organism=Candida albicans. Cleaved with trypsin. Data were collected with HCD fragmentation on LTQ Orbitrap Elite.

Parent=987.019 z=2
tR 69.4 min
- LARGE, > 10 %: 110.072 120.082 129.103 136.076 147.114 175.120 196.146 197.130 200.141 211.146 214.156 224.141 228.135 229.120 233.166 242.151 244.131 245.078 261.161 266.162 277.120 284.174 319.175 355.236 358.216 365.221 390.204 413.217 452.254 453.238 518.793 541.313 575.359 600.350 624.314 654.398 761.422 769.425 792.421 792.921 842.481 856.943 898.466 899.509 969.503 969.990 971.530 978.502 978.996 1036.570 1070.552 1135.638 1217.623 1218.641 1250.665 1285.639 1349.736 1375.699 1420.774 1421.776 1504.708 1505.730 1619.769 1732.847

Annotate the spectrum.
110.072 = immonium H, 120.082 = immonium F, 136.076 = immonium Y, 175.120 = y1, 233.166 = a2, 261.161 = b2, 319.175 = y3, 390.204 = b3, 518.793 = y10²⁺, 600.350 = y6, 792.421 = y15²⁺, 792.921 = y15²⁺ 13C, 842.481 = y8, 856.943 = y16²⁺, 899.509 = y9, 978.502 = precursor-NH3²⁺, 978.996 = precursor-NH3²⁺ 13C, 1036.570 = y10, 1135.638 = y11, 1250.665 = y12, 1349.736 = y13, 1420.774 = y14, 1421.776 = y14 13C

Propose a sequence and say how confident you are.
LFEYAVDVHGNKPALGSR - high, 99%
Probable second peptide in the scan: QLIDEGTFTAEDIKEHK, charge 2, m/z 987.50; its peaks: 147.114 = y1, 242.151 = b2, 284.174 = y2, 355.236 = b3, 413.217 = y3, 541.313 = y4, 654.398 = y5, 769.425 = y6, 898.466 = y7, 969.503 = y8, 1070.552 = y9, 1217.623 = y10, 1375.699 = y12, 1619.769 = y14, 1732.847 = y15